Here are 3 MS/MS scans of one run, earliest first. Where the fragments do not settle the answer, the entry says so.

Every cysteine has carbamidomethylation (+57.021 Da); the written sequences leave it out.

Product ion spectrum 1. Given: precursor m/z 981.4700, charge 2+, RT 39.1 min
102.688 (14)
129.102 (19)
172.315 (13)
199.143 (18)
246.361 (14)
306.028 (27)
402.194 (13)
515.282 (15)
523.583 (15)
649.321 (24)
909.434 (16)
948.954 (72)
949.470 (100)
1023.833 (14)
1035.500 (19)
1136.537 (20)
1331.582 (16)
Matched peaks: 649.321 -> y4+; 1035.500 -> y8+; 1136.537 -> y9+ +T; 402.194 -> b4+; 515.282 -> b5+ +I; 129.102 -> y1-H2O+
Candidate sequences:
  KGTDIM(+15.99)YTGTLDCWRK at M+1: very likely
Theoretical neutral mass: 1959.9183 Da | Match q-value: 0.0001 | Residues whose order the peaks leave open: K1-D4, M6-Y7, G9-D12, C13-K16

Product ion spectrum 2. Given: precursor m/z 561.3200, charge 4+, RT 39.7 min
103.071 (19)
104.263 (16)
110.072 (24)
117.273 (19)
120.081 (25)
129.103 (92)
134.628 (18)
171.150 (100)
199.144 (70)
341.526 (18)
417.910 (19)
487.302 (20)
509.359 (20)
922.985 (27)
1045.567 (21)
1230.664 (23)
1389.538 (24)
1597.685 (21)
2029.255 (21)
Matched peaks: 487.302 -> y4+; 1045.567 -> y9+; 1230.664 -> y11+ +GK; 922.985 -> y18++; 199.144 -> b2+ +VV; 171.150 -> a2+
Candidate sequences:
  VVVVTGANTGIGKETAKELAQR at M+1: toss-up

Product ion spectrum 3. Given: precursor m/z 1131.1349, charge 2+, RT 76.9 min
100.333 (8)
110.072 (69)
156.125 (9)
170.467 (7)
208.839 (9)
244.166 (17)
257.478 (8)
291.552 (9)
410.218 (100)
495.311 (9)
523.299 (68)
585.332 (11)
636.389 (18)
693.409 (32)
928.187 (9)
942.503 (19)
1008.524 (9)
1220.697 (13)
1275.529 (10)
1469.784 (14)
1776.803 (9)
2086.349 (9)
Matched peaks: 244.166 -> y2+ +PK; 585.332 -> y6+; 942.503 -> y10+; 1469.784 -> y15+; 410.218 -> b3+ +(+26.02)-VFH; 523.299 -> b4+ +L; 636.389 -> b5+ +L; 693.409 -> b6+ +G; 1220.697 -> b11+; 110.072 -> Imm-H
Candidate sequences:
  (+26.02)-VFHLLGVDTLVVTNAAGGLNPK: toss-up

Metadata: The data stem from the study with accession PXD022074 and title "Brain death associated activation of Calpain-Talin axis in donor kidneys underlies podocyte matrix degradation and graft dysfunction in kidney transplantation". In terms of species, the sample is from Homo sapiens. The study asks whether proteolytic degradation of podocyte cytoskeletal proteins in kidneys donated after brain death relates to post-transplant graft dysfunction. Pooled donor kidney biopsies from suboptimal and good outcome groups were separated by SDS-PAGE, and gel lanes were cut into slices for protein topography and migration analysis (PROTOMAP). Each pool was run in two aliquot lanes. Conditions of this sample: run type: fraction series; material: kidney cortex biopsy, pooled; fraction: gel slice 17. The digesting enzyme was trypsin. Acquisition instrument: Q Exactive HF.